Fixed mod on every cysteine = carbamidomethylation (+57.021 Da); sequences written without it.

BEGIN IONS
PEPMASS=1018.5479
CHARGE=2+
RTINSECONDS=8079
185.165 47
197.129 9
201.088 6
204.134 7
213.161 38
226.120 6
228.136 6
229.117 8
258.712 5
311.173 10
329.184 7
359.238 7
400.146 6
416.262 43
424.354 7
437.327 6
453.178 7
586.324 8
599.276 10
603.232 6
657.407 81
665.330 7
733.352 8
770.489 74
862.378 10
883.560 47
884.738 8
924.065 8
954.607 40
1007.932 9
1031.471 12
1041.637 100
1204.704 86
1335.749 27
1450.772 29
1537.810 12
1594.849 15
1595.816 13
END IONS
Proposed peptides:
  VIAGTGSDMYSAIIGAIGALR [99%]
Calculated mass: 2035.0772 Da
Bond coverage: 13 of 20
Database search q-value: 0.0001
Residues the ladder does not order: V1-I2, A3-T5, G15-I17, A19-R21
Assigned peaks: 185.165 a2+, 213.161 b2+, 359.238 y3+, 416.262 y4+, 453.178 internal MYSA, 586.324 b7+, 657.407 y7+, 770.489 y8+, 883.560 y9+, 954.607 y10+, 1041.637 y11+, 1204.704 y12+, 1335.749 y13+, 1450.772 y14+, 1537.810 y15+, 1594.849 y16+

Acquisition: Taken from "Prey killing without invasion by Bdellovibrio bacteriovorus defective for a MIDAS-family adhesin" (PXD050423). Sample details: organism: Escherichia coli prey with Bdellovibrio bacteriovorus predator; strain: B. bacteriovorus HD100 Δbd0875 on E. coli S17-1; material: empty bdelloplasts enriched by Percoll gradient; genotype: predator deletion of bd0875 (MIDAS adhesin). Digestion of the proteins employed trypsin. Measured on Q Exactive (HCD).